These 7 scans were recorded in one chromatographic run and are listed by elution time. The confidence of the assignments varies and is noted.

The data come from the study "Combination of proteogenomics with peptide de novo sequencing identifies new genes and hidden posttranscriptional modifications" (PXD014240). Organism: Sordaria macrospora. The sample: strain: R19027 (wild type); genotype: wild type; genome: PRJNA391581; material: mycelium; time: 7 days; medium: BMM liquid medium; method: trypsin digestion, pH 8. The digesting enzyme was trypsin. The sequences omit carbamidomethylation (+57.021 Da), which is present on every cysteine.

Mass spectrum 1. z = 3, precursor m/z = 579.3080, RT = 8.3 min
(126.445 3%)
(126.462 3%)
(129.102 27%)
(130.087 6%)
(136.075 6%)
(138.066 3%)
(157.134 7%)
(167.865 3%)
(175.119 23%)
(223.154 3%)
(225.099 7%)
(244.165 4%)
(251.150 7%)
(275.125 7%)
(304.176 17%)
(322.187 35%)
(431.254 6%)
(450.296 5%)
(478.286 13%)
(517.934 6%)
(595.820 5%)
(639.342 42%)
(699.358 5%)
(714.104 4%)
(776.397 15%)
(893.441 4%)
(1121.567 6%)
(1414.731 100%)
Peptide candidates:
#1 ALHHSVSNNGQIFRR [very likely, 90%]
Bonds covered: 6 of 14 | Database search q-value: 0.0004 | Species: Sordaria macrospora | Neutral mass: 1734.902 Da
Explained peaks:
(126.445 3%) (?)
(126.462 3%) (?)
(129.102 27%) (?)
(130.087 6%) (?)
(136.075 6%) (?)
(138.066 3%) (?)
(157.134 7%) (a2)
(167.865 3%) (?)
(175.119 23%) (y1)
(223.154 3%) (int(LH-CO))
(225.099 7%) (int(HS))
(244.165 4%) (?)
(251.150 7%) (int(LH))
(275.125 7%) (int(HH))
(304.176 17%) (b3-H2O)
(322.187 35%) (b3)
(431.254 6%) (?)
(450.296 5%) (?)
(478.286 13%) (y3)
(517.934 6%) (y13^3)
(595.820 5%) (y10^2)
(639.342 42%) (y11^2)
(699.358 5%) (y12-NH3^2)
(714.104 4%) (?)
(776.397 15%) (y13^2)
(893.441 4%) (?)
(1121.567 6%) (?)
(1414.731 100%) (y12)

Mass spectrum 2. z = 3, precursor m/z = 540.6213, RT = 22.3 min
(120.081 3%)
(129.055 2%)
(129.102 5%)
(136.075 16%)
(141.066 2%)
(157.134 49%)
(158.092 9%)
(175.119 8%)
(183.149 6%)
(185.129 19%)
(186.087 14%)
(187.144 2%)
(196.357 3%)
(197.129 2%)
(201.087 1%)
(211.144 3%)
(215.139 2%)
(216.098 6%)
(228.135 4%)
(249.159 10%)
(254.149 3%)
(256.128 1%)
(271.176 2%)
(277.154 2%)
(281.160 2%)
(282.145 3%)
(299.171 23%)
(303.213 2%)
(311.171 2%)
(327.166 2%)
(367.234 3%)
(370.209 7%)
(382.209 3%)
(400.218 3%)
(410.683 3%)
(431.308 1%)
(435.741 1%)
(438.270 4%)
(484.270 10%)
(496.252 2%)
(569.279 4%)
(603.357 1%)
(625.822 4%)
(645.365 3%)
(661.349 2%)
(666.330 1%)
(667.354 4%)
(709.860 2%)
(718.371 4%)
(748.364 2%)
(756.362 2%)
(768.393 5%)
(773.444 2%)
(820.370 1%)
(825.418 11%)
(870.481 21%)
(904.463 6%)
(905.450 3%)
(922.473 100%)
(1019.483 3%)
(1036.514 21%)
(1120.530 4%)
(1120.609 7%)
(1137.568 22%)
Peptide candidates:
#1 AINAPAPTSHITANNK [toss-up, 60%]
Neutral mass: 1618.842 Da
Explained peaks:
(120.081 3%) (?)
(129.055 2%) (?)
(129.102 5%) (y1-H2O)
(136.075 16%) (?)
(141.066 2%) (?)
(157.134 49%) (a2)
(158.092 9%) (?)
(175.119 8%) (?)
(183.149 6%) (?)
(185.129 19%) (b2)
(186.087 14%) (?)
(187.144 2%) (?)
(196.357 3%) (?)
(197.129 2%) (?)
(201.087 1%) (?)
(211.144 3%) (?)
(215.139 2%) (?)
(216.098 6%) (?)
(228.135 4%) (?)
(249.159 10%) (?)
(254.149 3%) (?)
(256.128 1%) (?)
(271.176 2%) (a3)
(277.154 2%) (?)
(281.160 2%) (b3-H2O)
(282.145 3%) (b3-NH3)
(299.171 23%) (b3)
(303.213 2%) (?)
(311.171 2%) (?)
(327.166 2%) (?)
(367.234 3%) (?)
(370.209 7%) (b4)
(382.209 3%) (?)
(400.218 3%) (int(ITAN))
(410.683 3%) (?)
(431.308 1%) (?)
(435.741 1%) (?)
(438.270 4%) (?)
(484.270 10%) (?)
(496.252 2%) (?)
(569.279 4%) (?)
(603.357 1%) (?)
(625.822 4%) (y12^2)
(645.365 3%) (?)
(661.349 2%) (y13^2)
(666.330 1%) (?)
(667.354 4%) (?)
(709.860 2%) (y14-NH3^2)
(718.371 4%) (y14^2)
(748.364 2%) (?)
(756.362 2%) (?)
(768.393 5%) (?)
(773.444 2%) (?)
(820.370 1%) (?)
(825.418 11%) (?)
(870.481 21%) (?)
(904.463 6%) (?)
(905.450 3%) (?)
(922.473 100%) (?)
(1019.483 3%) (?)
(1036.514 21%) (?)
(1120.530 4%) (?)
(1120.609 7%) (?)
(1137.568 22%) (?)

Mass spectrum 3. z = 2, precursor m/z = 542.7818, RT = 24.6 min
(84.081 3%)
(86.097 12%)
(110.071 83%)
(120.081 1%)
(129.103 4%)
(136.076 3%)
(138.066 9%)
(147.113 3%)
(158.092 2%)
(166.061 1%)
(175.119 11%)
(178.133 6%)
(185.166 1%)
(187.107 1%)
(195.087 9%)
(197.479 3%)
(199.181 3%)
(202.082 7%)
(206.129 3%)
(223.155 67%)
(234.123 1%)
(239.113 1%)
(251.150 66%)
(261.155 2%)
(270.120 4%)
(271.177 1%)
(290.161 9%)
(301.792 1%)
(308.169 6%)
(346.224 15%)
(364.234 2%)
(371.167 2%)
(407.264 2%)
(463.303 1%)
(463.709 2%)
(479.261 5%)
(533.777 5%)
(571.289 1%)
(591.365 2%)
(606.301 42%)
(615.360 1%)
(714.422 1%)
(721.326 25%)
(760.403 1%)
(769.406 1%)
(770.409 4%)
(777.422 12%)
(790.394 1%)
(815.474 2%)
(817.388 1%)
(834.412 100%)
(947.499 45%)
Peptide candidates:
#1 HLLDGCTLR [near certain, 99%]
Bonds covered: 5 of 8 | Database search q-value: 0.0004 | Species: Sordaria macrospora | Neutral mass: 1083.549 Da
Explained peaks:
(84.081 3%) (?)
(86.097 12%) (immonium L/I)
(110.071 83%) (immonium H)
(120.081 1%) (?)
(129.103 4%) (?)
(136.076 3%) (?)
(138.066 9%) (?)
(147.113 3%) (?)
(158.092 2%) (y1-NH3)
(166.061 1%) (?)
(175.119 11%) (y1)
(178.133 6%) (?)
(185.166 1%) (?)
(187.107 1%) (?)
(195.087 9%) (?)
(197.479 3%) (?)
(199.181 3%) (?)
(202.082 7%) (?)
(206.129 3%) (?)
(223.155 67%) (a2)
(234.123 1%) (?)
(239.113 1%) (?)
(251.150 66%) (b2)
(261.155 2%) (?)
(270.120 4%) (?)
(271.177 1%) (y2-NH3)
(290.161 9%) (?)
(301.792 1%) (?)
(308.169 6%) (?)
(346.224 15%) (b3-H2O)
(364.234 2%) (b3)
(371.167 2%) (?)
(407.264 2%) (?)
(463.303 1%) (?)
(463.709 2%) (?)
(479.261 5%) (b4)
(533.777 5%) (precursor-H2O^2)
(571.289 1%) (?)
(591.365 2%) (?)
(606.301 42%) (y5)
(615.360 1%) (?)
(714.422 1%) (?)
(721.326 25%) (y6)
(760.403 1%) (?)
(769.406 1%) (?)
(770.409 4%) (?)
(777.422 12%) (?)
(790.394 1%) (?)
(815.474 2%) (?)
(817.388 1%) (y7-NH3)
(834.412 100%) (y7)
(947.499 45%) (y8)

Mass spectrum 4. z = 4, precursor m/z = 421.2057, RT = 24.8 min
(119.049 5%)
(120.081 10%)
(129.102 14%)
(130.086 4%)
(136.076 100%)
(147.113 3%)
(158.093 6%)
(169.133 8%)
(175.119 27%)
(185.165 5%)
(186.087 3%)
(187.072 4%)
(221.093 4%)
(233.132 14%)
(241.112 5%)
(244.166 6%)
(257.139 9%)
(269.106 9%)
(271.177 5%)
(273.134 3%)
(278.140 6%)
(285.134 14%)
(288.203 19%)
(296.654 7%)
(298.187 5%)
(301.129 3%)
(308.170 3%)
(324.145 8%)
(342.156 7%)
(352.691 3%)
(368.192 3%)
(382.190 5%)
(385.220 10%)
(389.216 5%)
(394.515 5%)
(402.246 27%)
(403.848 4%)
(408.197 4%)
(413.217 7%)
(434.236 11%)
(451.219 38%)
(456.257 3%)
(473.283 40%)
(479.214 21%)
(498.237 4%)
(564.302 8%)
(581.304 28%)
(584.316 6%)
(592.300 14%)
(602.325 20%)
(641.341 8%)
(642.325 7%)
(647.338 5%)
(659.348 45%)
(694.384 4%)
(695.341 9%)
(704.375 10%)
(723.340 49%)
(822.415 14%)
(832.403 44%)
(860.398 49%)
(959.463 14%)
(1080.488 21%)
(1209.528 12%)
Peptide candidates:
#1 HFGHLMHYGEANIR [near certain, 99%]
Bonds covered: 12 of 13 | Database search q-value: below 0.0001 | Species: Sordaria macrospora | Neutral mass: 1680.794 Da
Explained peaks:
(119.049 5%) (?)
(120.081 10%) (immonium F)
(129.102 14%) (?)
(130.086 4%) (?)
(136.076 100%) (immonium Y)
(147.113 3%) (?)
(158.093 6%) (y1-NH3)
(169.133 8%) (?)
(175.119 27%) (y1)
(185.165 5%) (?)
(186.087 3%) (int(AN))
(187.072 4%) (int(GE))
(221.093 4%) (int(YG))
(233.132 14%) (?)
(241.112 5%) (int(MH-CO))
(244.166 6%) (?)
(257.139 9%) (a2)
(269.106 9%) (int(MH))
(271.177 5%) (y2-NH3)
(273.134 3%) (int(HY-CO))
(278.140 6%) (?)
(285.134 14%) (b2)
(288.203 19%) (y2)
(296.654 7%) (b5^2)
(298.187 5%) (?)
(301.129 3%) (int(HY))
(308.170 3%) (int(GHL))
(324.145 8%) (b3-H2O)
(342.156 7%) (b3)
(352.691 3%) (?)
(368.192 3%) (?)
(382.190 5%) (int(HLM))
(385.220 10%) (y3-NH3)
(389.216 5%) (?)
(394.515 5%) (?)
(402.246 27%) (y3)
(403.848 4%) (b10^3)
(408.197 4%) (?)
(413.217 7%) (?)
(434.236 11%) (?)
(451.219 38%) (a4)
(456.257 3%) (y4-NH3)
(473.283 40%) (y4)
(479.214 21%) (b4)
(498.237 4%) (?)
(564.302 8%) (a5)
(581.304 28%) (?)
(584.316 6%) (y5-H2O)
(592.300 14%) (b5)
(602.325 20%) (y5)
(641.341 8%) (y6-H2O)
(642.325 7%) (y6-NH3)
(647.338 5%) (?)
(659.348 45%) (y6)
(694.384 4%) (?)
(695.341 9%) (a6)
(704.375 10%) (?)
(723.340 49%) (b6)
(822.415 14%) (y7)
(832.403 44%) (a7)
(860.398 49%) (b7)
(959.463 14%) (y8)
(1080.488 21%) (b9)
(1209.528 12%) (b10)

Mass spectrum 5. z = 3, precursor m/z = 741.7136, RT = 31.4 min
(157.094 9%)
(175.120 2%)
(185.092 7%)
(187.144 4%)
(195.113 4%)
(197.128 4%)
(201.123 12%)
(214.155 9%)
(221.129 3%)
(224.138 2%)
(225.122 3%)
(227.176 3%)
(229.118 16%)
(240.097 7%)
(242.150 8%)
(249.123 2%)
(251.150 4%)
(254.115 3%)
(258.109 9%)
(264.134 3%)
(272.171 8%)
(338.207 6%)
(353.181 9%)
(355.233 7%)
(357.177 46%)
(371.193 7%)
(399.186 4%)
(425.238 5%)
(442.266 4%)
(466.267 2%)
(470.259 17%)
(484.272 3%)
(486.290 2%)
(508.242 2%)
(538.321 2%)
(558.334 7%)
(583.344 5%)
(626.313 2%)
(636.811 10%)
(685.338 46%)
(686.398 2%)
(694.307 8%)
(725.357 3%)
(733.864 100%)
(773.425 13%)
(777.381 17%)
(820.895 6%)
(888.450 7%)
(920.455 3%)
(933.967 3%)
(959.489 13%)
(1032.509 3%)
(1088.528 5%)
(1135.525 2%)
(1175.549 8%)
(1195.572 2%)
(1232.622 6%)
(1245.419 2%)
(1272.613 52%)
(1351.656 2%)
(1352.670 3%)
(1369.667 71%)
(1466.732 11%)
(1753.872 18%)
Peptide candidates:
#1 VEQLLSSPPPSEADSQGTKPR [near certain, 99%]
Bonds covered: 17 of 20 | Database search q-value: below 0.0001 | Species: Sordaria macrospora | Neutral mass: 2222.119 Da
Explained peaks:
(157.094 9%) (?)
(175.120 2%) (y1)
(185.092 7%) (int(SP))
(187.144 4%) (?)
(195.113 4%) (int(PP))
(197.128 4%) (?)
(201.123 12%) (a2)
(214.155 9%) (int(QL-CO))
(221.129 3%) (?)
(224.138 2%) (?)
(225.122 3%) (?)
(227.176 3%) (int(LL))
(229.118 16%) (b2)
(240.097 7%) (int(EQ-H2O))
(242.150 8%) (int(QL))
(249.123 2%) (?)
(251.150 4%) (?)
(254.115 3%) (?)
(258.109 9%) (int(EQ))
(264.134 3%) (?)
(272.171 8%) (y2)
(338.207 6%) (?)
(353.181 9%) (int(EQL-H2O))
(355.233 7%) (int(QLL))
(357.177 46%) (b3)
(371.193 7%) (int(EQL))
(399.186 4%) (?)
(425.238 5%) (?)
(442.266 4%) (a4)
(466.267 2%) (?)
(470.259 17%) (b4)
(484.272 3%) (?)
(486.290 2%) (?)
(508.242 2%) (int(PPPSE))
(538.321 2%) (?)
(558.334 7%) (y5)
(583.344 5%) (b5)
(626.313 2%) (?)
(636.811 10%) (y12^2)
(685.338 46%) (y13^2)
(686.398 2%) (y6)
(694.307 8%) (?)
(725.357 3%) (y14-NH3^2)
(733.864 100%) (y14^2)
(773.425 13%) (y7)
(777.381 17%) (y15^2)
(820.895 6%) (y16^2)
(888.450 7%) (y8)
(920.455 3%) (?)
(933.967 3%) (?)
(959.489 13%) (y9)
(1032.509 3%) (?)
(1088.528 5%) (y10)
(1135.525 2%) (?)
(1175.549 8%) (y11)
(1195.572 2%) (?)
(1232.622 6%) (?)
(1245.419 2%) (?)
(1272.613 52%) (y12)
(1351.656 2%) (y13-H2O)
(1352.670 3%) (y13-H2O M+1)
(1369.667 71%) (y13)
(1466.732 11%) (y14)
(1753.872 18%) (y17)

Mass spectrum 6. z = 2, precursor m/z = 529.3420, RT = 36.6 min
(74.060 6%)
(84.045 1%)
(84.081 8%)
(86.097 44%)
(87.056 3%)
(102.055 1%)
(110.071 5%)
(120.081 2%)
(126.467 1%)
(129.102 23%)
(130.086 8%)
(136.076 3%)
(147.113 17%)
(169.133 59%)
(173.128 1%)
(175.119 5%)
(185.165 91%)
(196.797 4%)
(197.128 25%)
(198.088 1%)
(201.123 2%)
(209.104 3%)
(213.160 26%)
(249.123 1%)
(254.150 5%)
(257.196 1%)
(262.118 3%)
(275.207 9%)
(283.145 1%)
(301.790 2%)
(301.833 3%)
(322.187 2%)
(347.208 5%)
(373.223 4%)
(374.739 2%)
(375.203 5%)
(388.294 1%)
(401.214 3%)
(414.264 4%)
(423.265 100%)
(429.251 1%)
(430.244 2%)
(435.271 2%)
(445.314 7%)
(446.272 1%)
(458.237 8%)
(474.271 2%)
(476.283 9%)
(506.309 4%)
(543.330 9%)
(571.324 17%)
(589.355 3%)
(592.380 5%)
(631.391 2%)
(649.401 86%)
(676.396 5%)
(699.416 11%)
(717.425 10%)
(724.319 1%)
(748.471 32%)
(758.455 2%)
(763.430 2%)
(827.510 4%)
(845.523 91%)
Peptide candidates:
#1 LVPVGFGIKK [near certain, 99%]
Bonds covered: 8 of 9 | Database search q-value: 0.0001 | Species: Sordaria macrospora | Neutral mass: 1056.669 Da
Explained peaks:
(74.060 6%) (?)
(84.045 1%) (?)
(84.081 8%) (immonium K-NH3)
(86.097 44%) (immonium L/I)
(87.056 3%) (?)
(102.055 1%) (?)
(110.071 5%) (?)
(120.081 2%) (immonium F)
(126.467 1%) (?)
(129.102 23%) (y1-H2O)
(130.086 8%) (y1-NH3)
(136.076 3%) (?)
(147.113 17%) (y1)
(169.133 59%) (int(VP-CO))
(173.128 1%) (?)
(175.119 5%) (?)
(185.165 91%) (a2)
(196.797 4%) (?)
(197.128 25%) (int(VP))
(198.088 1%) (?)
(201.123 2%) (?)
(209.104 3%) (?)
(213.160 26%) (b2)
(249.123 1%) (?)
(254.150 5%) (int(PVG))
(257.196 1%) (y2-H2O)
(262.118 3%) (int(GFG))
(275.207 9%) (y2)
(283.145 1%) (?)
(301.790 2%) (?)
(301.833 3%) (?)
(322.187 2%) (?)
(347.208 5%) (?)
(373.223 4%) (?)
(374.739 2%) (y7^2)
(375.203 5%) (int(GFGI))
(388.294 1%) (y3)
(401.214 3%) (?)
(414.264 4%) (?)
(423.265 100%) (y8^2)
(429.251 1%) (?)
(430.244 2%) (?)
(435.271 2%) (?)
(445.314 7%) (y4)
(446.272 1%) (int(FGIK))
(458.237 8%) (int(PVGFG))
(474.271 2%) (?)
(476.283 9%) (?)
(506.309 4%) (?)
(543.330 9%) (?)
(571.324 17%) (int(PVGFGI))
(589.355 3%) (?)
(592.380 5%) (y5)
(631.391 2%) (?)
(649.401 86%) (y6)
(676.396 5%) (?)
(699.416 11%) (?)
(717.425 10%) (?)
(724.319 1%) (?)
(748.471 32%) (y7)
(758.455 2%) (?)
(763.430 2%) (?)
(827.510 4%) (?)
(845.523 91%) (y8)

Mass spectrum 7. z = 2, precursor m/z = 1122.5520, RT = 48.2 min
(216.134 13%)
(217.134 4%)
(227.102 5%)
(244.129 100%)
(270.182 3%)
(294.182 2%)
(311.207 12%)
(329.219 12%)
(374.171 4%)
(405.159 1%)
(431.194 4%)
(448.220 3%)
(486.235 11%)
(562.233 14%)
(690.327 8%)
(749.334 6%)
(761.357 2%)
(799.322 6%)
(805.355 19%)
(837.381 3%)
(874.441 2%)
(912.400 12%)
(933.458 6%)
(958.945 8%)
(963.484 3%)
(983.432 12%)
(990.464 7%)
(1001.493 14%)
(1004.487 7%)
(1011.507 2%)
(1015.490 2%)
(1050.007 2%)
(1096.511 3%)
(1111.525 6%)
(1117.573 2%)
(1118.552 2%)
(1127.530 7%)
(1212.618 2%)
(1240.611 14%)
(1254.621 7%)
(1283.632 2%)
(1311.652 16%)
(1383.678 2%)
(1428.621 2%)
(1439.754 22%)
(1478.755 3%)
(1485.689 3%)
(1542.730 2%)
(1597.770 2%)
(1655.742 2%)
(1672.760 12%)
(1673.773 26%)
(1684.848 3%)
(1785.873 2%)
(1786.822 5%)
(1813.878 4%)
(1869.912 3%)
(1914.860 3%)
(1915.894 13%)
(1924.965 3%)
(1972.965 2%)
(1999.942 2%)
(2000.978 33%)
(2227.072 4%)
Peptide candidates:
#1 SKLPFCQEHLAKPFEGMPQ [near certain, 99%]
Bonds covered: 10 of 18 | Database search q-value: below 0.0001 | Species: Sordaria macrospora | Neutral mass: 2243.089 Da
Explained peaks:
(216.134 13%) (b2)
(217.134 4%) (?)
(227.102 5%) (y2-NH3)
(244.129 100%) (y2)
(270.182 3%) (?)
(294.182 2%) (?)
(311.207 12%) (b3-H2O)
(329.219 12%) (b3)
(374.171 4%) (int(PFE))
(405.159 1%) (int(PFC))
(431.194 4%) (int(PFEG))
(448.220 3%) (?)
(486.235 11%) (?)
(562.233 14%) (int(PFEGM))
(690.327 8%) (?)
(749.334 6%) (?)
(761.357 2%) (?)
(799.322 6%) (int(PFCQEH))
(805.355 19%) (y7)
(837.381 3%) (?)
(874.441 2%) (?)
(912.400 12%) (?)
(933.458 6%) (y8)
(958.945 8%) (?)
(963.484 3%) (?)
(983.432 12%) (?)
(990.464 7%) (b8)
(1001.493 14%) (?)
(1004.487 7%) (y9)
(1011.507 2%) (?)
(1015.490 2%) (?)
(1050.007 2%) (?)
(1096.511 3%) (?)
(1111.525 6%) (?)
(1117.573 2%) (y10)
(1118.552 2%) (?)
(1127.530 7%) (b9)
(1212.618 2%) (a10)
(1240.611 14%) (b10)
(1254.621 7%) (y11)
(1283.632 2%) (?)
(1311.652 16%) (b11)
(1383.678 2%) (y12)
(1428.621 2%) (?)
(1439.754 22%) (b12)
(1478.755 3%) (?)
(1485.689 3%) (?)
(1542.730 2%) (?)
(1597.770 2%) (?)
(1655.742 2%) (?)
(1672.760 12%) (?)
(1673.773 26%) (?)
(1684.848 3%) (?)
(1785.873 2%) (?)
(1786.822 5%) (?)
(1813.878 4%) (?)
(1869.912 3%) (b16)
(1914.860 3%) (?)
(1915.894 13%) (y16)
(1924.965 3%) (?)
(1972.965 2%) (a17)
(1999.942 2%) (?)
(2000.978 33%) (b17)
(2227.072 4%) (?)